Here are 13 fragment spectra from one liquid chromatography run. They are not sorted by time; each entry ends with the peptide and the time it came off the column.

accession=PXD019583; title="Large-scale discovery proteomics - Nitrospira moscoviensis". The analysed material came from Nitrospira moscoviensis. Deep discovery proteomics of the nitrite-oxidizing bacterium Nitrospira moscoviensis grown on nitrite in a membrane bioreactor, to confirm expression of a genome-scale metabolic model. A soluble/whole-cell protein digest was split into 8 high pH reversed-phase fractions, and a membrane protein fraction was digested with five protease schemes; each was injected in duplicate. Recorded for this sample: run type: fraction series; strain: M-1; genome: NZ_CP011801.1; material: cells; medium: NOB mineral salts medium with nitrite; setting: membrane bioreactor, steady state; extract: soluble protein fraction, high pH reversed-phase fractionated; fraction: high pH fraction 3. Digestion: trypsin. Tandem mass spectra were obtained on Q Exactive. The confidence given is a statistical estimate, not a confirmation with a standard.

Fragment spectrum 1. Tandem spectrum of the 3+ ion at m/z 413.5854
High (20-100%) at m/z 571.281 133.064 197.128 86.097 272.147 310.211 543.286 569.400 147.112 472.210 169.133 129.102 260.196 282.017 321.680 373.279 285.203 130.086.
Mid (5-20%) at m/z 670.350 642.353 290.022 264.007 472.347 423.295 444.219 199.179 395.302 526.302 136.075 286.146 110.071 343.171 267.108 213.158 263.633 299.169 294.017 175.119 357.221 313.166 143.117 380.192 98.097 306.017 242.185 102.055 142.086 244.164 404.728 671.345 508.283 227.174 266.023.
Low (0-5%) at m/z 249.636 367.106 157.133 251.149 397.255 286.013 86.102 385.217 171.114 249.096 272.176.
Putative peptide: ADREVVPVLLK (99%)
Assigned peaks: 147.112 -> y1, 260.196 -> y2, 373.279 -> y3, 472.347 -> y4, 569.400 -> y5, 285.203 -> y5^2, 343.171 -> b3, 472.210 -> b4, 571.281 -> b5, 286.146 -> b5^2, 670.350 -> b6, 129.102 -> y1-H2O, 130.086 -> y1-NH3, 242.185 -> y2-H2O, 444.219 -> a4, 543.286 -> a5, 642.353 -> a6, 310.211 -> int PVL, 385.217 -> int REV, 423.295 -> int PVLL, 86.097 -> Imm-L/I, 102.055 -> Imm-E
RT (min): 43.3

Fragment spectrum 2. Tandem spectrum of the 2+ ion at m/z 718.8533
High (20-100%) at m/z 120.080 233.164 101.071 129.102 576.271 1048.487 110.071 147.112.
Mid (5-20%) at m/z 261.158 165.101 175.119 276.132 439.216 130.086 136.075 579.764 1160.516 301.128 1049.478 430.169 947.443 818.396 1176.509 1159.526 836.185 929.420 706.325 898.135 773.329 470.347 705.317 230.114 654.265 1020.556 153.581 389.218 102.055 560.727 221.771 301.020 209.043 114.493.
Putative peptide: LFQTELEHYEK (99%)
Assigned peaks: 147.112 -> y1, 439.216 -> y3, 576.271 -> y4, 705.317 -> y5, 818.396 -> y6, 947.443 -> y7, 1048.487 -> y8, 261.158 -> b2, 389.218 -> b3, 129.102 -> y1-H2O, 130.086 -> y1-NH3, 929.420 -> y7-H2O, 1159.526 -> y9-NH3, 579.764 -> y9-H2O^2, 233.164 -> a2, 230.114 -> int QT, 276.132 -> int FQ, 301.128 -> int HY, 430.169 -> int EHY, 101.071 -> Imm-Q, 102.055 -> Imm-E, 110.071 -> Imm-H, 120.080 -> Imm-F, 136.075 -> Imm-Y
RT (min): 48.6

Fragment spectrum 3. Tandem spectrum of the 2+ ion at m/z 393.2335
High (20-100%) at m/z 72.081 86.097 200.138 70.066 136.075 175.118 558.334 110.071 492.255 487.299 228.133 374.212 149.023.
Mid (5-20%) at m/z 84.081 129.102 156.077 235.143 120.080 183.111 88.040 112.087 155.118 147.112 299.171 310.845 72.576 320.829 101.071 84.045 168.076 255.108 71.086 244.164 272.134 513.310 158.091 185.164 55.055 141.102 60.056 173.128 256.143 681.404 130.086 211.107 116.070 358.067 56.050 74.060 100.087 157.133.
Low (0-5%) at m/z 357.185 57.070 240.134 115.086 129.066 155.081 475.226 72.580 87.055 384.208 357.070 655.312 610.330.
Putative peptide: NLAIGAAR (90%)
Assigned peaks: 175.118 -> y1, 374.212 -> y4, 487.299 -> y5, 558.334 -> y6, 228.133 -> b2, 299.171 -> b3, 158.091 -> y1-NH3, 357.185 -> y4-NH3, 211.107 -> b2-NH3, 87.055 -> a1, 200.138 -> a2, 86.097 -> Imm-L/I, 112.087 -> Imm-R-NH3
RT (min): 19.6

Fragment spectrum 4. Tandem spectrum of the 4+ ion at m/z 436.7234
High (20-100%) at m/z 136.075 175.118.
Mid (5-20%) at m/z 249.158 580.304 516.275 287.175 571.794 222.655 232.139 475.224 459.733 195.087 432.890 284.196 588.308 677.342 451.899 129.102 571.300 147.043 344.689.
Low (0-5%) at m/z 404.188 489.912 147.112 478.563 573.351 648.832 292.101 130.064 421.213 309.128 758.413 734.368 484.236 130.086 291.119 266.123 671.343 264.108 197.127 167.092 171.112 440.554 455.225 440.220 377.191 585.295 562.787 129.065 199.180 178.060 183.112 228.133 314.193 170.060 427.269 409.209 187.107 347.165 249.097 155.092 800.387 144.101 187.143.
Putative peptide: YLNGHQLTEDEIRR (99%)
Assigned peaks: 175.118 -> y1, 222.655 -> y3^2, 287.175 -> y4^2, 344.689 -> y5^2, 409.209 -> y6^2, 459.733 -> y7^2, 516.275 -> y8^2, 580.304 -> y9^2, 648.832 -> y10^2, 432.890 -> y10^3, 677.342 -> y11^2, 451.899 -> y11^3, 734.368 -> y12^2, 489.912 -> y12^3, 314.193 -> y2-NH3, 671.343 -> y5-NH3, 800.387 -> y6-NH3, 571.300 -> y9-H2O^2, 571.794 -> y9-NH3^2, 249.158 -> a2, 167.092 -> int GH-CO, 195.087 -> int GH, 228.133 -> int LN, 266.123 -> int HQ, 309.128 -> int NGH, 136.075 -> Imm-Y
RT (min): 34.8

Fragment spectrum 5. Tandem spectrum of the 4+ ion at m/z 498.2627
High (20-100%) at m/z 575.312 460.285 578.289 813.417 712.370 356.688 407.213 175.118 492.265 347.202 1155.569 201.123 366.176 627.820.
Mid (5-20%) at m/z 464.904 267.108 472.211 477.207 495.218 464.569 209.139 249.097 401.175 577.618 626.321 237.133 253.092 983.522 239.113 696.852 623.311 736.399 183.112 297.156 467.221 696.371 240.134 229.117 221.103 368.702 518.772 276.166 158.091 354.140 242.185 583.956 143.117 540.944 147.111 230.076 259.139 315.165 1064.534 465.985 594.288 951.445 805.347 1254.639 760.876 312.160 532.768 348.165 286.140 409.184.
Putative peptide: IKEVEHVGDGITHDIATR (99%)
Assigned peaks: 175.118 -> y1, 276.166 -> y2, 347.202 -> y3, 460.285 -> y4, 575.312 -> y5, 712.370 -> y6, 356.688 -> y6^2, 813.417 -> y7, 407.213 -> y7^2, 983.522 -> y9, 492.265 -> y9^2, 1155.569 -> y11, 578.289 -> y11^2, 1254.639 -> y12, 627.820 -> y12^2, 464.569 -> y13^3, 760.876 -> y14^2, 626.321 -> y17^3, 242.185 -> b2, 736.399 -> b6, 368.702 -> b6^2, 1064.534 -> b10, 532.768 -> b10^2, 158.091 -> y1-NH3, 259.139 -> y2-NH3, 201.123 -> int EV-CO, 209.139 -> int HV-CO, 221.103 -> int TH-H2O, 229.117 -> int EV, 230.076 -> int GDG, 237.133 -> int HV, 239.113 -> int TH, 249.097 -> int EH-H2O, 253.092 -> int HD, 267.108 -> int EH, 286.140 -> int DGI, 348.165 -> int VEH-H2O, 354.140 -> int THD, 366.176 -> int VEH, 409.184 -> int HVGD, 467.221 -> int ITHD, 495.218 -> int EVEH, 464.904 -> y13^3 M+1
RT (min): 39.5

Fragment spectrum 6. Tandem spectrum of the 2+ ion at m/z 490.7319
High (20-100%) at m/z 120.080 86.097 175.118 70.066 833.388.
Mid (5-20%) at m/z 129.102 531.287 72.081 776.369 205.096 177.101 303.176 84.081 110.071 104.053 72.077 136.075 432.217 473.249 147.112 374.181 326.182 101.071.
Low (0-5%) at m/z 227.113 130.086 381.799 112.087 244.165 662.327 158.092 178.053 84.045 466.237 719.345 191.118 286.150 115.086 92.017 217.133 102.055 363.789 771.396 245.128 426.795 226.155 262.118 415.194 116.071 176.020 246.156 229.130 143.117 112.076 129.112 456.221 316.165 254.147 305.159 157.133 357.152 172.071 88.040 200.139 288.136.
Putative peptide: FGGGMVEGAR (99%)
Assigned peaks: 175.118 -> y1, 246.156 -> y2, 303.176 -> y3, 432.217 -> y4, 531.287 -> y5, 662.327 -> y6, 719.345 -> y7, 776.369 -> y8, 833.388 -> y9, 205.096 -> b2, 262.118 -> b3, 158.092 -> y1-NH3, 229.130 -> y2-NH3, 286.150 -> y3-NH3, 415.194 -> y4-NH3, 177.101 -> a2, 172.071 -> int GGG, 288.136 -> int GMV, 72.081 -> Imm-V, 84.045 -> Imm-E-H2O, 102.055 -> Imm-E, 104.053 -> Imm-M, 112.087 -> Imm-R-NH3, 120.080 -> Imm-F, 129.112 -> Imm-R
RT (min): 28.6

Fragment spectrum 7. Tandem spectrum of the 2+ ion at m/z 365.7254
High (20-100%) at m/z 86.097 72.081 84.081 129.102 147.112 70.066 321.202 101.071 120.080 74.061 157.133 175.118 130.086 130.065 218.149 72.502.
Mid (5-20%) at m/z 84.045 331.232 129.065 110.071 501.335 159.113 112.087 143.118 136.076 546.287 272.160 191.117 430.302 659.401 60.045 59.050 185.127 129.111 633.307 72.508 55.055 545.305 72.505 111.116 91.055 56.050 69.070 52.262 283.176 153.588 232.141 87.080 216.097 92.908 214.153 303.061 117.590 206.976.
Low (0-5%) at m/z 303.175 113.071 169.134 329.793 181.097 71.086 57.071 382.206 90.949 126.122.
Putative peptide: AGTGILAK (99%)
Assigned peaks: 147.112 -> y1, 218.149 -> y2, 331.232 -> y3, 501.335 -> y5, 659.401 -> y7, 129.065 -> b2, 129.102 -> y1-H2O, 130.086 -> y1-NH3, 214.153 -> y4-NH3^2, 321.202 -> y7-H2O^2, 382.206 -> b5-H2O, 101.071 -> a2, 216.097 -> int GTG, 272.160 -> int TGI, 74.061 -> Imm-T, 84.081 -> Imm-K-NH3, 86.097 -> Imm-L/I
RT (min): 12.2

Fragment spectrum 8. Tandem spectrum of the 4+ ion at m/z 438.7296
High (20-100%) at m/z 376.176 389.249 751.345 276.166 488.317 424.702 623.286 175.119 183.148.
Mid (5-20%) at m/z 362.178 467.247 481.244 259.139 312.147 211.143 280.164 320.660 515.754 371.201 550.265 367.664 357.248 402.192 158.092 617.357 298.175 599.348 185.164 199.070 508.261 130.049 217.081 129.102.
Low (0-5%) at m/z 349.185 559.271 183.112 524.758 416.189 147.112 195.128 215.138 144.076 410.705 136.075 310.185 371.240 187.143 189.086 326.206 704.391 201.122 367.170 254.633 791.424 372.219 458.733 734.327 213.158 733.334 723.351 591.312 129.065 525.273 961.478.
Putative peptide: RVDHDQPLSSEVLTR (99%)
Assigned peaks: 175.119 -> y1, 276.166 -> y2, 389.249 -> y3, 195.128 -> y3^2, 488.317 -> y4, 617.357 -> y5, 704.391 -> y6, 791.424 -> y7, 371.201 -> b3, 508.261 -> b4, 254.633 -> b4^2, 623.286 -> b5, 312.147 -> b5^2, 751.345 -> b6, 376.176 -> b6^2, 424.702 -> b7^2, 961.478 -> b8, 481.244 -> b8^2, 524.758 -> b9^2, 158.092 -> y1-NH3, 259.139 -> y2-NH3, 371.240 -> y3-H2O, 372.219 -> y3-NH3, 599.348 -> y5-H2O, 733.334 -> b6-H2O, 367.170 -> b6-H2O^2, 367.664 -> b6-NH3^2, 416.189 -> b7-NH3^2, 515.754 -> b9-H2O^2, 559.271 -> b10-H2O^2, 723.351 -> a6, 183.112 -> int LS-H2O, 183.148 -> int PL-CO, 185.164 -> int VL-CO, 187.143 -> int LT-CO, 189.086 -> int SE-CO, 199.070 -> int SE-H2O, 201.122 -> int LS, 211.143 -> int PL, 213.158 -> int VL, 215.138 -> int LT, 217.081 -> int SE, 280.164 -> int PLS-H2O, 298.175 -> int PLS
RT (min): 33.9

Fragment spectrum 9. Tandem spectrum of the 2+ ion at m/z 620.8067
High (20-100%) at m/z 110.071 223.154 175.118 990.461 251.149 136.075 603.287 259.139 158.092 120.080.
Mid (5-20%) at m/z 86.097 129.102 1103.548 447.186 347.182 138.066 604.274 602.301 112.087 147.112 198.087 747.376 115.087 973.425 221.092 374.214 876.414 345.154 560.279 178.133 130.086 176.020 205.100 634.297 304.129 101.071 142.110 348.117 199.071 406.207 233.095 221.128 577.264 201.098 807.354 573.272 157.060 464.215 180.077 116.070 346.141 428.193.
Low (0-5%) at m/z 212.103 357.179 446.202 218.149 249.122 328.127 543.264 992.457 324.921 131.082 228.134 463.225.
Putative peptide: HLNELMEQAR (99%)
Assigned peaks: 175.118 -> y1, 374.214 -> y3, 634.297 -> y5, 747.376 -> y6, 876.414 -> y7, 990.461 -> y8, 1103.548 -> y9, 251.149 -> b2, 158.092 -> y1-NH3, 973.425 -> y8-NH3, 543.264 -> y9-H2O^2, 347.182 -> b3-H2O, 223.154 -> a2, 228.134 -> int LN, 86.097 -> Imm-L/I, 101.071 -> Imm-Q, 110.071 -> Imm-H, 112.087 -> Imm-R-NH3
RT (min): 29.4

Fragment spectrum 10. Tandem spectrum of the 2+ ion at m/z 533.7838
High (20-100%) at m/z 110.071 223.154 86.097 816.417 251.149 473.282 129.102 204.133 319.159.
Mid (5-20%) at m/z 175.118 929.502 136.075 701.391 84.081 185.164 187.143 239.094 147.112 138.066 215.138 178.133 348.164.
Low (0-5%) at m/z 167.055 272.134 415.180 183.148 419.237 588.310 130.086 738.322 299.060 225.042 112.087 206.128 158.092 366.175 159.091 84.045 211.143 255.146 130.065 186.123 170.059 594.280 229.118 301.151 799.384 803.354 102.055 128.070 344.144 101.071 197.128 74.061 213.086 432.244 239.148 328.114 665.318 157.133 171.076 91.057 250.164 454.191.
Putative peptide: HLDLDAINR (99%)
Assigned peaks: 175.118 -> y1, 473.282 -> y4, 588.310 -> y5, 701.391 -> y6, 816.417 -> y7, 929.502 -> y8, 251.149 -> b2, 366.175 -> b3, 594.280 -> b5, 665.318 -> b6, 158.092 -> y1-NH3, 272.134 -> y2-NH3, 799.384 -> y7-NH3, 348.164 -> b3-H2O, 223.154 -> a2, 229.118 -> int LD, 344.144 -> int DLD, 415.180 -> int DLDA, 86.097 -> Imm-L/I, 110.071 -> Imm-H, 112.087 -> Imm-R-NH3
RT (min): 34.8

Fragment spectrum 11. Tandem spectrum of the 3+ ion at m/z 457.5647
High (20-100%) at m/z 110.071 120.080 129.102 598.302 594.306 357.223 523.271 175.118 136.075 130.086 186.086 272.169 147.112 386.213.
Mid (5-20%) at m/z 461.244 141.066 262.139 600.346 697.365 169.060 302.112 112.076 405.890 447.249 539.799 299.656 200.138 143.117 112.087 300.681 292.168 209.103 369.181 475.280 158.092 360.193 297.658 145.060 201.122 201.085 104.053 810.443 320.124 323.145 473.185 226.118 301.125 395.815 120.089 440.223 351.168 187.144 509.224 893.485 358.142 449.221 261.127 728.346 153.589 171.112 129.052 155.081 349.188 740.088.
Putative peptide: ANEVM(ox)LVHTQGR (99%)
Assigned peaks: 175.118 -> y1, 360.193 -> y3, 461.244 -> y4, 598.302 -> y5, 299.656 -> y5^2, 697.365 -> y6, 349.188 -> y6^2, 810.443 -> y7, 186.086 -> b2, 893.485 -> y8-CH4SO, 169.060 -> b2-NH3, 158.092 -> a2, 104.053 -> Imm-M, 110.071 -> Imm-H, 112.087 -> Imm-R-NH3
RT (min): 20.8

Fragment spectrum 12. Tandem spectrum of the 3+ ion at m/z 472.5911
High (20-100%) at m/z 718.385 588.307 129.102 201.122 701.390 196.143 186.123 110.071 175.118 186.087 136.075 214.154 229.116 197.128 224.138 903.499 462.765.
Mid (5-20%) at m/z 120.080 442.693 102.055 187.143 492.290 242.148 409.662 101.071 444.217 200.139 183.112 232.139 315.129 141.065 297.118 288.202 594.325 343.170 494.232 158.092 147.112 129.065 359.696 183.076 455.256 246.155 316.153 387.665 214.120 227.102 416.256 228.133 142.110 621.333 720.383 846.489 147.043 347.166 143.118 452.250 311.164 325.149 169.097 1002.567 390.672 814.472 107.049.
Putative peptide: VEANVGKPEVAFR (99%)
Assigned peaks: 175.118 -> y1, 492.290 -> y4, 621.333 -> y5, 718.385 -> y6, 359.696 -> y6^2, 903.499 -> y8, 452.250 -> y8^2, 1002.567 -> y9, 594.325 -> y11^2, 229.116 -> b2, 158.092 -> y1-NH3, 201.122 -> a2, 297.118 -> int EAN-H2O, 315.129 -> int EAN, 102.055 -> Imm-E, 120.080 -> Imm-F
Likely also present: QLIDGGLAR, 2+, precursor 471.77. Ions: 242.148 -> b2, 246.155 -> y2, 416.256 -> y4, 588.307 -> y6, 701.390 -> y7, 814.472 -> y8
RT (min): 35.6

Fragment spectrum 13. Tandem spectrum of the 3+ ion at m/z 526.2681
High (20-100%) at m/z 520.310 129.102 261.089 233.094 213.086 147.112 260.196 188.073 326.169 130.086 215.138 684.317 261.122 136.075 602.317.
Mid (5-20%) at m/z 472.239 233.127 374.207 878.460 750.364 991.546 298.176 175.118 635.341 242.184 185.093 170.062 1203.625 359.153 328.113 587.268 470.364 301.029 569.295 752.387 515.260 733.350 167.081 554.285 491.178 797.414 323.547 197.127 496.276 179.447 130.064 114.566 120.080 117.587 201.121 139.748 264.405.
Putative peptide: MELPDLKDDPYLK (99%)
Assigned peaks: 147.112 -> y1, 260.196 -> y2, 520.310 -> y4, 635.341 -> y5, 750.364 -> y6, 878.460 -> y7, 991.546 -> y8, 496.276 -> y8^2, 1203.625 -> y10, 602.317 -> y10^2, 261.089 -> b2, 129.102 -> y1-H2O, 130.086 -> y1-NH3, 242.184 -> y2-H2O, 733.350 -> y6-NH3, 233.094 -> a2, 185.093 -> int PD-CO, 213.086 -> int PD, 233.127 -> int PY-CO, 261.122 -> int PY, 326.169 -> int LPD, 328.113 -> int DDP, 359.153 -> int KDD, 374.207 -> int PYL, 472.239 -> int DLKD, 491.178 -> int DDPY, 569.295 -> int PDLKD, 684.317 -> int PDLKDD, 136.075 -> Imm-Y
RT (min): 70.5